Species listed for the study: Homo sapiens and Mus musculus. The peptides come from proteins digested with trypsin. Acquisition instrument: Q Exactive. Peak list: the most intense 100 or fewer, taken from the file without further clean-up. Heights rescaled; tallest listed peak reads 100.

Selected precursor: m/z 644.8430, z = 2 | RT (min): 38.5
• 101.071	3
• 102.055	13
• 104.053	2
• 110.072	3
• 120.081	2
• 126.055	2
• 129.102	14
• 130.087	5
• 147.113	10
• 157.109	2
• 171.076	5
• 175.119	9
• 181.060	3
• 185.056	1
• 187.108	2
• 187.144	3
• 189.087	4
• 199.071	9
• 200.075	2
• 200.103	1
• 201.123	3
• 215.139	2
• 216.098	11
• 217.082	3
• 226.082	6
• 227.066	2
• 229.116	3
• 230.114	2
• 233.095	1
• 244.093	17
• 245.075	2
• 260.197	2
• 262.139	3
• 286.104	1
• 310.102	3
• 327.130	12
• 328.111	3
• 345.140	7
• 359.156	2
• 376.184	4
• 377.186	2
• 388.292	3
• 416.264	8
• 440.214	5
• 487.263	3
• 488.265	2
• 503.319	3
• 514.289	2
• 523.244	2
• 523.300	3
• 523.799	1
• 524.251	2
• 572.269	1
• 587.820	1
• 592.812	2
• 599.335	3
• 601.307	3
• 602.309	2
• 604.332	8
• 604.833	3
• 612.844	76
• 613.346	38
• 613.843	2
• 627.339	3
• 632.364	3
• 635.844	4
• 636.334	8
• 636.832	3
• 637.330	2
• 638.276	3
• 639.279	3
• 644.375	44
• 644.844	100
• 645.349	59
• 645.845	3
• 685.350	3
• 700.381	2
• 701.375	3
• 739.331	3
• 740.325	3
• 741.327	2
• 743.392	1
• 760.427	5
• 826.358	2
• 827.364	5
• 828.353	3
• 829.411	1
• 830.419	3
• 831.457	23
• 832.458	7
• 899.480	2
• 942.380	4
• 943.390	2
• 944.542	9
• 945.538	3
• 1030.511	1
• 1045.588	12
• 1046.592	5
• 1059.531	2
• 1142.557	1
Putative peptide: NETIAQEDKIK
Confidence: 0.99
Chemical formula: C54H93N15O21 | Calculated monoisotopic mass: 1287.6670 Da | Backbone bonds with an ion: 10 of 10 | Protein match: Nuclear pore complex protein Nup133 (NUP133, Q8WUM0) | Location: 510-520 | Taxon: Homo sapiens | Order not shown by the fragments: none
Fragment matches: 101.07 -> Imm-Q, 102.06 -> Imm-E, 129.10 -> y1-H2O, 130.09 -> y1-NH3, 147.11 -> y1, 216.10 -> a2, 226.08 -> b2-H2O, 227.07 -> b2-NH3, 244.09 -> b2, 260.20 -> y2, 327.13 -> b3-H2O, 328.11 -> b3-NH3, 345.14 -> b3, 388.29 -> y3, 440.21 -> b4-H2O, 503.32 -> y4, 514.29 -> y9-H2O++, 523.30 -> y9++, 523.80 -> y9++ 13C, 587.82 -> y10++, 632.36 -> y5, 636.33 -> p-NH3++, 636.83 -> p-NH3++ 13C, 637.33 -> p-NH3++ 13C2, 644.84 -> p++, 645.35 -> p++ 13C, 645.85 -> p++ 13C2, 743.39 -> y6-NH3, 760.43 -> y6, 831.46 -> y7, 832.46 -> y7 13C, 944.54 -> y8, 945.54 -> y8 13C, 1045.59 -> y9, 1046.59 -> y9 13C
Probably mixed in: ESEDSTDFNDK, charge 2, m/z 643.76; its peaks: 217.08 -> b2, 262.14 -> y2, 376.18 -> y3, 638.28 -> y5, 739.33 -> y6, 826.36 -> y7